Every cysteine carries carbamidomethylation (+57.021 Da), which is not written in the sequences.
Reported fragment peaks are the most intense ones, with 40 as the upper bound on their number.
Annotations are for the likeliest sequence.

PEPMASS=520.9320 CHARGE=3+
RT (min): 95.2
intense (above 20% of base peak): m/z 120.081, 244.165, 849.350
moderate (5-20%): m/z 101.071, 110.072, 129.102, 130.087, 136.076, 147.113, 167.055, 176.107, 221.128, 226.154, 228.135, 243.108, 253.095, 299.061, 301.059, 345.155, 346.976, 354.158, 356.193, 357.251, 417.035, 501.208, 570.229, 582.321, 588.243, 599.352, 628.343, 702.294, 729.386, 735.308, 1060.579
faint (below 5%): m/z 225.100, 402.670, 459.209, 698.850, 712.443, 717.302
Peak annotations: 147.113 is y1 | 244.165 is y2 | 357.251 is y3 | 599.352 is y5 | 712.443 is y6 | 1060.579 is y9 | 501.208 is b4 | 588.243 is b5 | 735.308 is b6 | 849.350 is b7 | 129.102 is y1-H2O | 130.087 is y1-NH3 | 226.154 is y2-H2O | 582.321 is y5-NH3 | 570.229 is b5-H2O | 717.302 is b6-H2O | 221.128 is a2 | 225.100 is internal HS | 228.135 is internal NL | 243.108 is internal NQ | 253.095 is internal DH | 356.193 is internal LNQ | 101.071 is imm Q | 110.072 is imm H | 120.081 is imm F
First choice: FTDHSFNLNQIPK (prob. 0.99)
PTMs: none
Share of listed intensity explained: 75%
Cleavages seen: 8 of 12
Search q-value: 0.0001
Source protein: Mitochondrial aspartate-glutamate transporter AGC1 (AGC1, Q12482)
Residues: 86-98
Measured neutral mass: 1559.774 Da

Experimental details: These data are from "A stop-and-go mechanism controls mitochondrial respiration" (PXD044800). The sample analysed here came from Saccharomyces cerevisiae. Conditions of this sample: material: mitochondria. Digestion protease: trypsin. Mass spectrometer used: Orbitrap Exploris 480.